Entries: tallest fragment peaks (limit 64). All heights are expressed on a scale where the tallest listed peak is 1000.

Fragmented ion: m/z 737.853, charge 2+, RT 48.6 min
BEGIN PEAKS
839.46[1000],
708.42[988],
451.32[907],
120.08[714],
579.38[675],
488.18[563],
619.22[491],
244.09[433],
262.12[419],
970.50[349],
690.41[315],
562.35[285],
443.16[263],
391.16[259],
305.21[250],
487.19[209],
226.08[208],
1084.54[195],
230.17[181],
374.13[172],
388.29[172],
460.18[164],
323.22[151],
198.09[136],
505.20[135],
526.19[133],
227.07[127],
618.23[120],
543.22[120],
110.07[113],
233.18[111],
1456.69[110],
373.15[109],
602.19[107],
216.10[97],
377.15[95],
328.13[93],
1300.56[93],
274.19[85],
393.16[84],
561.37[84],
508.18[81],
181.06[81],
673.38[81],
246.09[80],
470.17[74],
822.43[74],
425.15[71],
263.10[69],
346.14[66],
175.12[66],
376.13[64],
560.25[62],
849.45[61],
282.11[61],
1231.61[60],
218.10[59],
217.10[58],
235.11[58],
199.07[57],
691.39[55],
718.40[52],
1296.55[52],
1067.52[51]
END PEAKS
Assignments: y(1) +K[TMTpro] 451.32 | y(2) +Q 579.38 | y(3) +E 708.42 | y(4) +M 839.46 | y(5) +M 970.50 | y(6) +N 1084.54 | y(7) +F 1231.61 | b(2) +QD 244.09 | b(3) +F 391.16 | b(4) +N 505.20 | y(2)-H2O 561.37 | y(2)-NH3 562.35 | y(3)-H2O 690.41 | y(3)-NH3 691.39 | y(4)-NH3 822.43 | y(6)-NH3 1067.52 | b(2)-H2O 226.08 | b(2)-NH3 227.07 | b(3)-H2O 373.15 | b(3)-NH3 374.13 | b(4)-H2O 487.19 | b(4)-NH3 488.18 | b(5)-H2O 618.23 | b(5)-NH3 619.22 | a(2) 216.10 | internal NM-CO 218.10 | internal DF-CO 235.11 | internal NM 246.09 | internal FN 262.12 | internal DF 263.10 | internal DFN 377.15 | internal FNM 393.16 | internal DFNM 508.18 | immonium F 120.08 | intact tag 305.21
Proposed peptide: QDFNMMEQK[TMTpro]
Reliability: 99%
Modifications: a TMTpro tag on K9
Molecular formula: C56[13C]7H100N14[15N]2O20S2
Theoretical neutral mass: 1473.6917 Da
Bonds covered: 7 of 8
Precursor neutral mass: 1473.691 Da
Residues whose order the peaks leave open: Q1-D2

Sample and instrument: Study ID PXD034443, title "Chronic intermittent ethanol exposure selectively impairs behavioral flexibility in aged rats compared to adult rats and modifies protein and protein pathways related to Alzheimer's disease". Material from Rattus norvegicus was analysed. Sample conditions: material: hippocampus; time: aged (70 weeks old at start); tmt mix: ethanol gavage and water gavage rats; fraction: 13. Protease for the digest: trypsin. The measurements were made on Q Exactive HF.